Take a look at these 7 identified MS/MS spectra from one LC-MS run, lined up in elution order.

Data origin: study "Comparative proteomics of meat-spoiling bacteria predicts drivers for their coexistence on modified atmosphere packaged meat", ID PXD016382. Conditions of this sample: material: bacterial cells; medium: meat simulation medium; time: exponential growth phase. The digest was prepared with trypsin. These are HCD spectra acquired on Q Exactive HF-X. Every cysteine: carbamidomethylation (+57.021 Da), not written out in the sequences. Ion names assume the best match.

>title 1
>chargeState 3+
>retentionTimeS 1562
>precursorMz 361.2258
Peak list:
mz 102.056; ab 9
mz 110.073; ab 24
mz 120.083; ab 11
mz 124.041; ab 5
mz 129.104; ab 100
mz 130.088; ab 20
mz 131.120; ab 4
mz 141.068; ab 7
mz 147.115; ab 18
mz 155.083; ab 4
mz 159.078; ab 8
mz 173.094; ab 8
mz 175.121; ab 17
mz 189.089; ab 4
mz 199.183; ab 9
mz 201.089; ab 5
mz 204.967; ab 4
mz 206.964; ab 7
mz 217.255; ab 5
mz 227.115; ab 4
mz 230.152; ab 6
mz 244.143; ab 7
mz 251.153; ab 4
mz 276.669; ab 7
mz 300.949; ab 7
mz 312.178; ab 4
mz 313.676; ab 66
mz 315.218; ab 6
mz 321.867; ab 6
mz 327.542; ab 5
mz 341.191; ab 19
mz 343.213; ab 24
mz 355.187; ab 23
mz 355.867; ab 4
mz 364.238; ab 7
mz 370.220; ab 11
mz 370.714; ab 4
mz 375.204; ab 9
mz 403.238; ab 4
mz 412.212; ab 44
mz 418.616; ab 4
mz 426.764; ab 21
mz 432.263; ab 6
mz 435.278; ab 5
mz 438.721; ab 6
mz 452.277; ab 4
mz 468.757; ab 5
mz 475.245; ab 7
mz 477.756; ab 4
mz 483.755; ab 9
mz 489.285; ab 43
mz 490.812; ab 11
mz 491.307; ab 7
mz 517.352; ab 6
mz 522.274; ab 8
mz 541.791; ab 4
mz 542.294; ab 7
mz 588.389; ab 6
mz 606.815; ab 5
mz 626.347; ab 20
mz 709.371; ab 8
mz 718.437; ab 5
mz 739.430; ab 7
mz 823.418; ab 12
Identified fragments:
110.07: imm(H)
175.12: y1
230.15: b2
244.14: y2-18
313.68: y6^2
327.54: y9^3
364.24: LIH internal
370.22: y7^2
426.76: y8^2
432.26: y4
489.29: y5
490.81: y9^2
626.35: y6
739.43: y7
Possible peptides:
  TKLIHGGISR (0.99)
Molecular formula: C47H84N16O13
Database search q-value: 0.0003
Order not fixed by the main ion series: G7-S9

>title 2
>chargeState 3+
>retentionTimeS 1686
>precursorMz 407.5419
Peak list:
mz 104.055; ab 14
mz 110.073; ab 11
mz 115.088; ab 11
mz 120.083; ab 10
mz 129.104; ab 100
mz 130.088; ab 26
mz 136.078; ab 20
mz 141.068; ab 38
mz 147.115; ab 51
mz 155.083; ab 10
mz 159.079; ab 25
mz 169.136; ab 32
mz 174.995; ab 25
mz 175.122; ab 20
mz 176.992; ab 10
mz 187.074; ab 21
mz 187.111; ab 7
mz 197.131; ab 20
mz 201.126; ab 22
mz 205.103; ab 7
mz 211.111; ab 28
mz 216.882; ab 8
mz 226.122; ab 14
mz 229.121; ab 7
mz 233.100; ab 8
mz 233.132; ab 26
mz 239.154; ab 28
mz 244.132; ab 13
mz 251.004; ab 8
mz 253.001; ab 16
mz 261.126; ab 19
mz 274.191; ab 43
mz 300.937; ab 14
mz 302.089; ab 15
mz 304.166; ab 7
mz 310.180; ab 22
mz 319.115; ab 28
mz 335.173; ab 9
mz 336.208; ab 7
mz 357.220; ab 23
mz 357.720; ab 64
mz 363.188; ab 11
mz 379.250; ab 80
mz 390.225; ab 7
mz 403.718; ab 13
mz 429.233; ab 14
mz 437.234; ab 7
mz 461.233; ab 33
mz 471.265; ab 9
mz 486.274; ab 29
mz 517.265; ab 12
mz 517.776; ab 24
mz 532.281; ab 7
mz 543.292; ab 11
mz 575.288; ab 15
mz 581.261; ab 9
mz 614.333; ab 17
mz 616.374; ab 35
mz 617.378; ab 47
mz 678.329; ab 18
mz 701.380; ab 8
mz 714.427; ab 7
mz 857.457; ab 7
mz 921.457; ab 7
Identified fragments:
104.06: imm(M)
159.08: a2
175.12: y1
187.07: b2
304.17: y2
403.72: y6^2
429.23: y7-64^2
461.23: y7^2
517.78: y8^2
543.29: y9-64^2
575.29: y9^2
614.33: y5-64
678.33: y5
857.46: y7-64
921.46: y7
Possible peptides:
  ADIDKNM[+15.9949]LER (0.99)
Molecular formula: C49H85N15O19S
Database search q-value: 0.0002
Organism: Carnobacterium maltaromaticum
Order not fixed by the main ion series: N6-L8

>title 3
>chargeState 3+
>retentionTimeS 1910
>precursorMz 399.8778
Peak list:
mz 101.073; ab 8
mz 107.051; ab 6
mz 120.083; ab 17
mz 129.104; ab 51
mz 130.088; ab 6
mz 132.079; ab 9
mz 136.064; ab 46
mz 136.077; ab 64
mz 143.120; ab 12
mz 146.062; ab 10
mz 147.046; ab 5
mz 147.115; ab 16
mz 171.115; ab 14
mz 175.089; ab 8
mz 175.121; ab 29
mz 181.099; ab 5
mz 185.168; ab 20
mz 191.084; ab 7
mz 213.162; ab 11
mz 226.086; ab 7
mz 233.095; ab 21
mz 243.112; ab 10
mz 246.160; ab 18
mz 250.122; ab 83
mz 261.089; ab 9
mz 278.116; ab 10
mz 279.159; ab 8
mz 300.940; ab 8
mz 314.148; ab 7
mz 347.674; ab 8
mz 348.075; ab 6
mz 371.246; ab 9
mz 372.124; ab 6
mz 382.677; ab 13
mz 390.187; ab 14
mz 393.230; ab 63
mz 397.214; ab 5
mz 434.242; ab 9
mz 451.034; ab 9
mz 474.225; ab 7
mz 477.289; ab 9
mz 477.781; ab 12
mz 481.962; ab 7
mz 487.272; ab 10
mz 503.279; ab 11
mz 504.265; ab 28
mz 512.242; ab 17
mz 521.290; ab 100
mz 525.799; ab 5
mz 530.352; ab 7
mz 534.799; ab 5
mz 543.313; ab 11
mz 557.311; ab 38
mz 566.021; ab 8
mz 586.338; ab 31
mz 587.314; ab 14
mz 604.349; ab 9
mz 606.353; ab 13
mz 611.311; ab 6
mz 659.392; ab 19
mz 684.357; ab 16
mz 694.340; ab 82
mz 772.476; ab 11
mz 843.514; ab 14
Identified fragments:
129.10: y1-18
130.09: y1-17
136.08: imm(Y)
147.12: y1
397.21: y3
474.23: b4
512.24: y4
587.31: b5
611.31: y5
Possible peptides:
  KTDELVDSYK (0.90)
Molecular formula: C52H84N12O20
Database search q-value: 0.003
Organism: Carnobacterium maltaromaticum
Order not fixed by the main ion series: K1-E4, S8-Y9

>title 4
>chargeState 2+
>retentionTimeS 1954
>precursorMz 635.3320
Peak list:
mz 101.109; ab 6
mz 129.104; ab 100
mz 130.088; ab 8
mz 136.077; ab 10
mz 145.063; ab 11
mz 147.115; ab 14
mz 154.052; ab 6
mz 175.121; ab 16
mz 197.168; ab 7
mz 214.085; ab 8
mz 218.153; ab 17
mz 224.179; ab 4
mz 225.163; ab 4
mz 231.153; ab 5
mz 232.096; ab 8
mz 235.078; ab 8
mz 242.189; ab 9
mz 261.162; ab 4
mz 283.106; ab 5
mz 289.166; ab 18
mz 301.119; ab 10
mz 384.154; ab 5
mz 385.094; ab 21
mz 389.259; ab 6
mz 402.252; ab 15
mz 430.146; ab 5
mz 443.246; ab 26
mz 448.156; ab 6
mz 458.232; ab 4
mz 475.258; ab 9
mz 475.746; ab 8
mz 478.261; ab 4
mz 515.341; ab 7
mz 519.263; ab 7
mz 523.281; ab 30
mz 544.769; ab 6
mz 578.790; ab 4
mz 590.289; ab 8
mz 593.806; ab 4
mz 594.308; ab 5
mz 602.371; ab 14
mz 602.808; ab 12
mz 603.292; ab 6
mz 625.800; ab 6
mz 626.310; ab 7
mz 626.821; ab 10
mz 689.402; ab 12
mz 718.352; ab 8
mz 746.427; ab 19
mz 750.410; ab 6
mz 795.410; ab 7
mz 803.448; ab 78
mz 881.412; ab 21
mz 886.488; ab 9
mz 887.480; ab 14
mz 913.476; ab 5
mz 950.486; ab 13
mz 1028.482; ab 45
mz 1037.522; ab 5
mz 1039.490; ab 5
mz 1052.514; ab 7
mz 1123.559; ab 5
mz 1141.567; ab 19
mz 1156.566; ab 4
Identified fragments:
101.11: a1
129.10: y1-18
130.09: y1-17
136.08: imm(Y)
147.12: y1
218.15: y2
224.18: b2-18
225.16: b2-17
242.19: b2
389.26: b3
458.23: y4-17
475.26: y4
590.29: y5
626.82: precursor-17^2
718.35: y6
795.41: b6
881.41: y7
1028.48: y8
1052.51: b8
1123.56: b9
1141.57: y9
Possible peptides:
  KLFYQDQEAK (0.90)
Molecular formula: C58H88N14O18
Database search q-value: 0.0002
Organism: Carnobacterium maltaromaticum
Order not fixed by the main ion series: Q7-E8

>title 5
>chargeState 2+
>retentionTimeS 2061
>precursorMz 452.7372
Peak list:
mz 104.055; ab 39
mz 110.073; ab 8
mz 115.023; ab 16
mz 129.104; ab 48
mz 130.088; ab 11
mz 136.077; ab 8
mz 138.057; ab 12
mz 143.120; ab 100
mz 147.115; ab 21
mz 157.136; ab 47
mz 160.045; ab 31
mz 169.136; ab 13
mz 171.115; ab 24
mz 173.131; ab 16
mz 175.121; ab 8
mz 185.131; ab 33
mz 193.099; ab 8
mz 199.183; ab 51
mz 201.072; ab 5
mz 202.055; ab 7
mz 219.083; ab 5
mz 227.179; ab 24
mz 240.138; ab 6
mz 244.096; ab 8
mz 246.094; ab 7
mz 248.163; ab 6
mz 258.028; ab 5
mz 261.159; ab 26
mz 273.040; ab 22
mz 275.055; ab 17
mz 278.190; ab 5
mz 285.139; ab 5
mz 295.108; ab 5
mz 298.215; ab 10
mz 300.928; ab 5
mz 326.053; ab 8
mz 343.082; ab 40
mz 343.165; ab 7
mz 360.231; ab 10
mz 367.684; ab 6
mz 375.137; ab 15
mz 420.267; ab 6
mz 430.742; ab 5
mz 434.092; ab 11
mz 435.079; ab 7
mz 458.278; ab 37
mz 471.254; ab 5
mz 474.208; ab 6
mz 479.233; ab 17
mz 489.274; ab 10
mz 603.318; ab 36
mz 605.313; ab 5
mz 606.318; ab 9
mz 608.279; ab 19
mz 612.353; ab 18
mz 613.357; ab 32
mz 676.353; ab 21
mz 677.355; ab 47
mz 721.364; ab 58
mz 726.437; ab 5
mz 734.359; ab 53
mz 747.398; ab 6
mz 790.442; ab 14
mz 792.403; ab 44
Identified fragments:
104.06: imm(M)
129.10: y1-18
130.09: y1-17
143.12: a2
147.12: y1
171.12: b2
261.16: y2
343.17: NEV internal
360.23: y3
367.68: y6^2
375.14: MNE internal
474.21: MNEV internal
489.27: y4
603.32: y5
734.36: y6
Possible peptides:
  GLMNEVNK (0.99)
Molecular formula: C37H65N11O13S
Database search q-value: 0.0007
Organism: Carnobacterium maltaromaticum
Order not fixed by the main ion series: G1-L2
Likely interfering peptide: LALECATK (2+), giving b2 185.13, y2 248.16, b3 298.22, y4 479.23, y5 608.28, y6 721.36, y7 792.40

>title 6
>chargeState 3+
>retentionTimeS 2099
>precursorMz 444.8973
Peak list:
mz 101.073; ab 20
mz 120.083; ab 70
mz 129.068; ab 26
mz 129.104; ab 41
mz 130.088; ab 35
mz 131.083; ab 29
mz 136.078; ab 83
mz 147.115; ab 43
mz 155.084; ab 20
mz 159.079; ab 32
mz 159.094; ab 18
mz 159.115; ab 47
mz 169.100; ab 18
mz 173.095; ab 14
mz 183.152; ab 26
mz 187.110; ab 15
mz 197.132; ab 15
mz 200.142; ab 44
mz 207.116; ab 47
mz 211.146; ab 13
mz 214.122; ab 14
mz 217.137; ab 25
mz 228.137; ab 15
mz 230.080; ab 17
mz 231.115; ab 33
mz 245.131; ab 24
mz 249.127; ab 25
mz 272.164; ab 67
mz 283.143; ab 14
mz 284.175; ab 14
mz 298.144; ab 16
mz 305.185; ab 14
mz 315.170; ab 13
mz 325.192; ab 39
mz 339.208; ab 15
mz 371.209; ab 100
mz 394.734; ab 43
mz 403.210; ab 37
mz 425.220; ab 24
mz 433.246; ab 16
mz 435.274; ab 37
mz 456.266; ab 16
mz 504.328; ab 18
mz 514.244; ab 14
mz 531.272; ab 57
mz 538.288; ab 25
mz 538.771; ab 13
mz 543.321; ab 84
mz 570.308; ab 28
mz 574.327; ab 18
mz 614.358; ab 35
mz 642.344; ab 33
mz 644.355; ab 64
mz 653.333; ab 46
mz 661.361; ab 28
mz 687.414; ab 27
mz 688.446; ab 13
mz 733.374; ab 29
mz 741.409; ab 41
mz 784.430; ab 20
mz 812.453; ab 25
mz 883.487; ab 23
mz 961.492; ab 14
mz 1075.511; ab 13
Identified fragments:
129.10: y1-18
130.09: y1-17
131.08: a2
136.08: imm(Y)
147.12: y1
159.08: b2
433.25: y4
570.31: y5
733.37: y6
961.49: y8
Possible peptides:
  ASVNDLYHNATK (0.99)
Molecular formula: C57H89N17O20
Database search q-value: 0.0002
Organism: Carnobacterium maltaromaticum
Order not fixed by the main ion series: A1-S2, V3-N4, D5-L6, N9-T11
Likely interfering peptide: FPLQGNGR (2+), giving b2 245.13, y4 403.21, y5 531.27, y6 644.36, y7 741.41

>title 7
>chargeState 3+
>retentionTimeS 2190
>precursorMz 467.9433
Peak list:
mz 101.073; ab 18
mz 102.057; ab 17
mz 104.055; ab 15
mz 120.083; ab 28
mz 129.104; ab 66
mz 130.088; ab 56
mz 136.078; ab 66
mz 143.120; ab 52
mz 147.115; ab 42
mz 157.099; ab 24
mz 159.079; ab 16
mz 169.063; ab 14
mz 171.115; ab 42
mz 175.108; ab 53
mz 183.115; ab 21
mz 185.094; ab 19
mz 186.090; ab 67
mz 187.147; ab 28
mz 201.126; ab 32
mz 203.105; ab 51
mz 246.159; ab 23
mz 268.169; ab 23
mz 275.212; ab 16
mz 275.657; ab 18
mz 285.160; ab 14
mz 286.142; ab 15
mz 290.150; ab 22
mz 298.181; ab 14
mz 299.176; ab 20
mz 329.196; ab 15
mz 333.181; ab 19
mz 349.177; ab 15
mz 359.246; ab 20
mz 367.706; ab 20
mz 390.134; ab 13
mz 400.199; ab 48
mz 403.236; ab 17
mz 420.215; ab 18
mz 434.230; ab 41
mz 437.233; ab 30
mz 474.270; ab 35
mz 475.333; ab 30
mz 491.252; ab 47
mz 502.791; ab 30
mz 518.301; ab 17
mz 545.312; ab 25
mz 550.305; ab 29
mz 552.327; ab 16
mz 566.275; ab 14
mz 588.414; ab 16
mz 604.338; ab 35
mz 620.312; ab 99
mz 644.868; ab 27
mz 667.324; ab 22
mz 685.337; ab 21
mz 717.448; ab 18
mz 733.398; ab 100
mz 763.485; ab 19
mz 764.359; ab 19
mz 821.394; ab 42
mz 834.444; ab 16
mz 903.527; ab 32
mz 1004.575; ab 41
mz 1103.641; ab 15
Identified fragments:
101.07: imm(Q)
102.06: imm(E)
129.10: y1-18
130.09: y1-17
143.12: a2
147.12: y1
171.12: b2
275.21: y2
285.16: GQV internal
299.18: b3
475.33: y4
502.79: y9^2
552.33: y10^2
588.41: y5
644.87: y12^2
903.53: y8
1004.58: y9
1103.64: y10
Possible peptides:
  IGQVTGEEISIKK (0.99)
Molecular formula: C61H108N16O21
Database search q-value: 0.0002
Order not fixed by the main ion series: G6-E8, S10-I11
Likely interfering peptide: RAGDPSTLIAASDK (3+), giving y3 349.18, b4 400.20, y4 420.22, y5 491.25, y6 604.34, b7 685.34